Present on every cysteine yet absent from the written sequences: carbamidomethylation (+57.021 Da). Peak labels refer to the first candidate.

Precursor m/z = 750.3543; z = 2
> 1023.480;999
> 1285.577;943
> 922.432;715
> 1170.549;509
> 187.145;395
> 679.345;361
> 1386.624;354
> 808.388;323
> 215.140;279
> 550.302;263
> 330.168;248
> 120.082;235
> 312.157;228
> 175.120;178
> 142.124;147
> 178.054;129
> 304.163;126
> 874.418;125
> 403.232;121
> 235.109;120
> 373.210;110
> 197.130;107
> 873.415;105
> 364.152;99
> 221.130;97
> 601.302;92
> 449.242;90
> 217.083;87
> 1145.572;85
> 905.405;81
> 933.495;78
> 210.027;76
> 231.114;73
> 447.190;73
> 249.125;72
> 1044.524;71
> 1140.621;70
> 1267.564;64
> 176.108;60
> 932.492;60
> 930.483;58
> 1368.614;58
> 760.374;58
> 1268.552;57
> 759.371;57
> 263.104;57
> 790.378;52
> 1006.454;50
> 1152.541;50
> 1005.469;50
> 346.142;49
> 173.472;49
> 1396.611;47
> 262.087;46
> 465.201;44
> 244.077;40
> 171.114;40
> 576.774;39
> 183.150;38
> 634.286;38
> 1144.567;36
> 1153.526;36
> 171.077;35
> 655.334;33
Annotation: 175.120 y1 +R; 304.163 y2 +E; 403.232 y3 +V; 550.302 y4 +F; 679.345 y5 +E; 808.388 y6 +E; 922.432 y7 +N; 1023.480 y8 +T; 1170.549 y9 +F; 1285.577 y10 +D; 1386.624 y11 +T; 215.140 b2 +IT; 330.168 b3 +D; 790.378 y6-18; 905.405 y7-17; 1005.469 y8-18; 1006.454 y8-17; 1152.541 y9-18; 1153.526 y9-17; 576.774 y9-18^2+; 1267.564 y10-18; 1268.552 y10-17; 634.286 y10-18^2+; 1368.614 y11-18; 197.130 b2-18; 312.157 b3-18; 187.145 a2; 217.083 internal-TD; 221.130 internal-FT-28; 231.114 internal-FT-18; 235.109 internal-DF-28; 249.125 internal-FT; 263.104 internal-DF; 346.142 internal-TDF-18; 364.152 internal-TDF; 465.201 internal-TDFT; 120.082 immonium F
Interpretation: ITDFTNEEFVER, 99%
Modifications: none
Monoisotopic mass: 1498.6940 Da
Precursor error: +0.0 ppm
Bonds covered: 11 of 11
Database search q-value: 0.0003
From protein: Acetolactate synthase small subunit (ilvN, A0A2C9CJE4)
Taxon: Kuenenia stuttgartiensis
Neutral mass: 1498.694 Da
Order not fixed by the main ion series: none

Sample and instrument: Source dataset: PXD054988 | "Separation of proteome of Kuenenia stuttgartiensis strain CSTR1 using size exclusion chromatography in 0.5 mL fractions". Derived from Candidatus Kuenenia stuttgartensis. Experimental condition: run type: fraction series; strain: CSTR1; material: cell extract; extract: size exclusion fraction F3 (0.5 mL); fraction: F3. Proteins were proteolysed with trypsin. Run on Orbitrap Fusion, fragmented with HCD.